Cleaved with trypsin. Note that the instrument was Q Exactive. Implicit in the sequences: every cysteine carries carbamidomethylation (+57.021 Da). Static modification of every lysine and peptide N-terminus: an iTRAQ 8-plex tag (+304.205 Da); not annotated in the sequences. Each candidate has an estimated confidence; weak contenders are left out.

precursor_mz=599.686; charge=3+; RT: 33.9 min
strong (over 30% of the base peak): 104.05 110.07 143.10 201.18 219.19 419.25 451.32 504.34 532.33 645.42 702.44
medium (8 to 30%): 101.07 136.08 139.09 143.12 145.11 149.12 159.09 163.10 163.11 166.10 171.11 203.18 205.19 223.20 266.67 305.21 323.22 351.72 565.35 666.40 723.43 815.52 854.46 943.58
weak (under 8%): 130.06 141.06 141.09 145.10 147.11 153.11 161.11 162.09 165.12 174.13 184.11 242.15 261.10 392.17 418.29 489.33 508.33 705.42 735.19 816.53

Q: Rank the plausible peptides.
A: NIIGLQMGTNK
Estimated probability: 0.99

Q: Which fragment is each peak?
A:
101.07  Imm-Q
104.05  Imm-M
143.12  int IG-CO
171.11  int IG
242.15  int LQ
305.21  cleaved tag
419.25  b1
451.32  y1
504.34  a2
532.33  b2
565.35  y2
645.42  b3
666.40  y3
702.44  b4
705.42  y4-H2O
723.43  y4
815.52  b5
854.46  y5
943.58  b6

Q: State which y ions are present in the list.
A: y1, y2, y3, y4 and y5.